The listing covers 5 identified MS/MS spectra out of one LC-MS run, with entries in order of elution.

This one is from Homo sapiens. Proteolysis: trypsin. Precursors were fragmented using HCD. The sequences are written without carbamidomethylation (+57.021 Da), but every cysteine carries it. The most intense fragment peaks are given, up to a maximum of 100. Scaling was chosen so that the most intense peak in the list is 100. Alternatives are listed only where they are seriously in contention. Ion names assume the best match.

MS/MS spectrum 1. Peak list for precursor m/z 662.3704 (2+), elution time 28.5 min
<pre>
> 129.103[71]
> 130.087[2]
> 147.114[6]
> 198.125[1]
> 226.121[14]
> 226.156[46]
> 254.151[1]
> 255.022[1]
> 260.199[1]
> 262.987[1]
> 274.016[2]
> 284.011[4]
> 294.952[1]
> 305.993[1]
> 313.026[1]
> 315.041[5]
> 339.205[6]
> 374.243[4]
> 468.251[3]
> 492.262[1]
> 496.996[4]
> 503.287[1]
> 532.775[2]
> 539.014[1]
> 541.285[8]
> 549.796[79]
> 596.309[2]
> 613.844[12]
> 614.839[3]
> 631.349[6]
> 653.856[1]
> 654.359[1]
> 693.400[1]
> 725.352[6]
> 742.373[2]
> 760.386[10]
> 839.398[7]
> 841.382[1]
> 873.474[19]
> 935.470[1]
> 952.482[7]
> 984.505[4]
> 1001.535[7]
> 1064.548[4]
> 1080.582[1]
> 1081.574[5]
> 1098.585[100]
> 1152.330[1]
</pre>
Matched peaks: y1-H2O 129.103, y1-NH3 130.087, y1 147.114, int PQ-CO 198.125, int PQ 226.121, b2 226.156, y2 260.199, int PQL 339.205, y3 374.243, int PQLE 468.251, y8-H2O++ 492.262, y4 503.287, b9++ 532.775, y9-NH3++ 541.285, y9++ 549.796, int PQLEQ 596.309, y10++ 613.844, y5 631.349, parent-NH3++ 653.856, parent-NH3++ isotope 654.359, b6 693.400, int PQLEQE 725.352, y6-H2O 742.373, y6 760.386, y7 873.474, y8-NH3 984.505, y8 1001.535, b9 1064.548, y9-H2O 1080.582, y9 1098.585
Best hit: PKPQLEQENIK
Reliability: confident
Modified residues: none; Molecular formula: C58H98N16O19; Calculated mass: 1322.7194 Da; Precursor mass error: +5.2 ppm

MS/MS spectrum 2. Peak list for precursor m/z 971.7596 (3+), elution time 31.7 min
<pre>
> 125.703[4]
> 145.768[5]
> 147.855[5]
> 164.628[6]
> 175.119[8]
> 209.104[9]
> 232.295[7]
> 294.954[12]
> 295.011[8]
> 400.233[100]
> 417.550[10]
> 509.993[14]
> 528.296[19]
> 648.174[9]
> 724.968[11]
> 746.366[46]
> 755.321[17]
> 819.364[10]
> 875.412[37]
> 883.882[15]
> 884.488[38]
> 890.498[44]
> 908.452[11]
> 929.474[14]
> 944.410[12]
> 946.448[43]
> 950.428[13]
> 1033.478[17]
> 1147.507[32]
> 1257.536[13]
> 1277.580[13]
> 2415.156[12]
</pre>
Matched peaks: y1 175.119, b2 209.104, y3 400.233, y4 528.296, y6 746.366, b12++ 755.321, b13++ 819.364, y7 875.412, b14++ 883.882, y8 946.448, parent-CH4SO+++ 950.428, y9 1033.478, y10 1147.507, b21++ 1257.536
Best hit: AHKDTFM(ox)YNQEQQENSAESMQPQR
Reliability: probable
Modified residues: oxidation on M7; Molecular formula: C119H181N37O45S2; Calculated mass: 2912.2454 Da; Precursor mass error: +4.0 ppm

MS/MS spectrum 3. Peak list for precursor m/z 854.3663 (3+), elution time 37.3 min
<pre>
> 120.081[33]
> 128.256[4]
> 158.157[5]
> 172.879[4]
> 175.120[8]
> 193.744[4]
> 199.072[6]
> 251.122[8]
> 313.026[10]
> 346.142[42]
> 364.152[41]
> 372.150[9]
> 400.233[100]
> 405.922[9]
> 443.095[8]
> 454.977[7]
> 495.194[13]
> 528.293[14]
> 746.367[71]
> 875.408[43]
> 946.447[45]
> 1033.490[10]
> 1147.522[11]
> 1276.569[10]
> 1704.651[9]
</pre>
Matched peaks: imm F 120.081, y1 175.120, b2-H2O 199.072, b3-H2O 346.142, b3 364.152, y3 400.233, b4 495.194, y4 528.293, y6 746.367, y7 875.408, y8 946.447, y9 1033.490, y10 1147.522, y11 1276.569
Best hit: DTFMYNQEQQENSAESMQPQR
Reliability: confident
Modified residues: none; Molecular formula: C104H157N31O41S2; Calculated mass: 2560.0595 Da; Precursor mass error: +6.9 ppm

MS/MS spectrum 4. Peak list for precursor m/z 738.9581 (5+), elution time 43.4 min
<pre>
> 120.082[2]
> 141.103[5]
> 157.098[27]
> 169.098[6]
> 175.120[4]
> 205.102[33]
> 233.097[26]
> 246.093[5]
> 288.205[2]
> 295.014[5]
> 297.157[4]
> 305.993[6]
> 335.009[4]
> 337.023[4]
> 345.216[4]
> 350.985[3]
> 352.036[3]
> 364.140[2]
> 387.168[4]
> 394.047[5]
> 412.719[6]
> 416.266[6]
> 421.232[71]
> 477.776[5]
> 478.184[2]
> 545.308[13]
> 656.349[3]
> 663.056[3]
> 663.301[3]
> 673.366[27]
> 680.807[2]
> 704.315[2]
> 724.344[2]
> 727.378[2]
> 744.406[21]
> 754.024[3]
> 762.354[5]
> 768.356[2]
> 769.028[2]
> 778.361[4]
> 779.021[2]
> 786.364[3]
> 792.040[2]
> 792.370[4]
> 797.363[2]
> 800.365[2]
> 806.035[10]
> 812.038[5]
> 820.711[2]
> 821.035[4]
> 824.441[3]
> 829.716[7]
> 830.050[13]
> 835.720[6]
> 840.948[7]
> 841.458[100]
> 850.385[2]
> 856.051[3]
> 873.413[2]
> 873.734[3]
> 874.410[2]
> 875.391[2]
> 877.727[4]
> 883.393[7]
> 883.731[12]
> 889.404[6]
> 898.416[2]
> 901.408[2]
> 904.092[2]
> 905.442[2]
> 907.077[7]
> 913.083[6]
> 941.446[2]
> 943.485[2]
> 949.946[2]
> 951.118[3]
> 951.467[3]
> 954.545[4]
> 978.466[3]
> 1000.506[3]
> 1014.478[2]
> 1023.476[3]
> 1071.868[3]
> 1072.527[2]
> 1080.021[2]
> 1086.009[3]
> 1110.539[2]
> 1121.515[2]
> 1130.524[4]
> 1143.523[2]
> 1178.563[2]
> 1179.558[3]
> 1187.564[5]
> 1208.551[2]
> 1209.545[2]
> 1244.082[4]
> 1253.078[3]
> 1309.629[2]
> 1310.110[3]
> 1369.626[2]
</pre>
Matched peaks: imm F 120.082, int PA-CO 141.103, int PA 169.098, y1 175.120, a2 205.102, b2 233.097, int MN 246.093, y2 288.205, int PAQ 297.157, b3 364.140, y7-NH3++ 412.719, y3 416.266, y7++ 421.232, y8++ 477.776, b4 478.184, y4 545.308, y5-NH3 656.349, y5 673.366, y6-NH3 727.378, y6 744.406, y7-NH3 824.441, y7 841.458, b23+++ 889.404, b24+++ 913.083, y16++ 943.485, y8 954.545, y28+++ 1071.868
Best hit: TMMNSQFSGHLQNDTLVEHHEQTALPAQEQLR
Reliability: probable
Modified residues: none; Molecular formula: C155H244N48O53S2; Calculated mass: 3689.7315 Da; Precursor mass error: +6.1 ppm

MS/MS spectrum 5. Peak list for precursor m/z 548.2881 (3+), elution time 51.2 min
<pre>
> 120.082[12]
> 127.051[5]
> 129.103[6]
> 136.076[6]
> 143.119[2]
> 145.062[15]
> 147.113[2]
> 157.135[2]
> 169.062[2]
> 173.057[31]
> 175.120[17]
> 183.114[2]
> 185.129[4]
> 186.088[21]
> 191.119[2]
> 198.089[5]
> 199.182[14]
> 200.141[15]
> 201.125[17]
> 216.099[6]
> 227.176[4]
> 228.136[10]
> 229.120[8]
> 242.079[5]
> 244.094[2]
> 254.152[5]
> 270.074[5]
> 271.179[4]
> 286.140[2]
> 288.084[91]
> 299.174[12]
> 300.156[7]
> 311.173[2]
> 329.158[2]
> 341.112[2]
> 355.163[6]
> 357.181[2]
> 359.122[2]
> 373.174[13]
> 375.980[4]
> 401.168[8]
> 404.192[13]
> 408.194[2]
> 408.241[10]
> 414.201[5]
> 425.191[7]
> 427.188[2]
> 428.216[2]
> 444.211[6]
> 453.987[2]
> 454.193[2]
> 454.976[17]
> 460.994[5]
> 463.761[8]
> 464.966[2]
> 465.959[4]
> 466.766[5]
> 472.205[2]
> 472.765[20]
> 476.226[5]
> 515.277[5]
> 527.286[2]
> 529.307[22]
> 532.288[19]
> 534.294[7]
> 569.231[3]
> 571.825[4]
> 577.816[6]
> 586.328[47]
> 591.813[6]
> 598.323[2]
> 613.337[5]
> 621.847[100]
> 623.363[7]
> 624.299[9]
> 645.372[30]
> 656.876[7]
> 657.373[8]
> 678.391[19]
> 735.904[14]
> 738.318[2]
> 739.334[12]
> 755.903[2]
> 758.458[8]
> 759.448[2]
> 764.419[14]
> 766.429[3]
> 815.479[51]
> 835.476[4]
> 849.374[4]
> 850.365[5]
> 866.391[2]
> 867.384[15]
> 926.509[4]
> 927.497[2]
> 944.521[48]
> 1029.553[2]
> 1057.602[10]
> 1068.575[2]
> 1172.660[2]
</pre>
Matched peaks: a2 145.062, int LA-CO 157.135, b2 173.057, y1 175.120, int LA 185.129, int AN 186.088, int IL-CO 199.182, int NI-CO 200.141, int DL-CO 201.125, int IL 227.176, int NI 228.136, int DL 229.120, b3-H2O 270.074, int GDL 286.140, b3 288.084, int LAN 299.174, int DLA 300.156, int NIE 357.181, a4 373.174, b4 401.168, y3 404.192, y7++ 408.241, int DLAN 414.201, int ANIE 428.216, a5 444.211, b5-H2O 454.193, y8-H2O++ 463.761, b5 472.205, y8++ 472.765, y9++ 529.307, y4 532.288, y10-NH3++ 577.816, y10++ 586.328, y11-NH3++ 613.337, y11++ 621.847, y5 645.372, y12++ 678.391, y13++ 735.904, y14-NH3++ 755.903, y6 758.458, y14++ 764.419, y7 815.479, b9-H2O 867.384, y8-H2O 926.509, y8-NH3 927.497, y8 944.521, y9 1057.602
Best hit: N(deam)GDLANIEGILKNDR
Reliability: confident
Modified residues: deamidation on N1; Molecular formula: C68H115N21O26; Calculated mass: 1641.8322 Da; Precursor mass error: +6.2 ppm